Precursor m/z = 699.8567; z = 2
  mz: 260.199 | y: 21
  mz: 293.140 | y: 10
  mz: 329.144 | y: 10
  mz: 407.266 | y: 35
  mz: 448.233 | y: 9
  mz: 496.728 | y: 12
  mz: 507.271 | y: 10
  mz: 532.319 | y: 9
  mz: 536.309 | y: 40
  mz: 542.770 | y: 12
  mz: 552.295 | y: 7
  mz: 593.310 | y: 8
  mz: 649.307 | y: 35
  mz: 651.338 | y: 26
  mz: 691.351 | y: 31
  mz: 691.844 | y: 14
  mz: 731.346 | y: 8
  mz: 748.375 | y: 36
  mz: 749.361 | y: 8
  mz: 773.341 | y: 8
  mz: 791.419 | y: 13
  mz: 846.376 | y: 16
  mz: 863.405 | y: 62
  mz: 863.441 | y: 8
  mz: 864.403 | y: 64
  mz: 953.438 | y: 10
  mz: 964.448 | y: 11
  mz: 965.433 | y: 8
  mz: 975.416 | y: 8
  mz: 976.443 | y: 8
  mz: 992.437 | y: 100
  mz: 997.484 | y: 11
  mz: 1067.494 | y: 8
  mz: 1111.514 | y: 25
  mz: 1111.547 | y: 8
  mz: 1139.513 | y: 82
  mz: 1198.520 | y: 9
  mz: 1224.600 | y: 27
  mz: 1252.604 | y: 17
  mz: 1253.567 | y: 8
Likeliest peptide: RYQSNVDEFIK
Conf.: firm
Modifications: none | Elemental formula: C62H95N17O20 | Intensity explained: 79% | Neutral mass: 1397.699 Da
Peak assignments: 260.199 -> y2, 329.144 -> internal-NVD, 407.266 -> y3, 448.233 -> b3, 496.728 -> b8(2+), 536.309 -> y4, 649.307 -> b5, 651.338 -> y5, 691.351 -> parent-17(2+), 731.346 -> b6-17, 748.375 -> b6, 846.376 -> b7-17, 863.405 -> b7, 864.403 -> b7+i, 964.448 -> a8, 975.416 -> b8-17, 992.437 -> b8, 1111.514 -> a9, 1139.513 -> b9, 1224.600 -> y10-18, 1252.604 -> b10

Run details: The specimen is from Adineta vaga. The sample: material: whole animal soluble protein extract. Peptides were produced with trypsin as the protease. Instrument of acquisition: timsTOF Pro.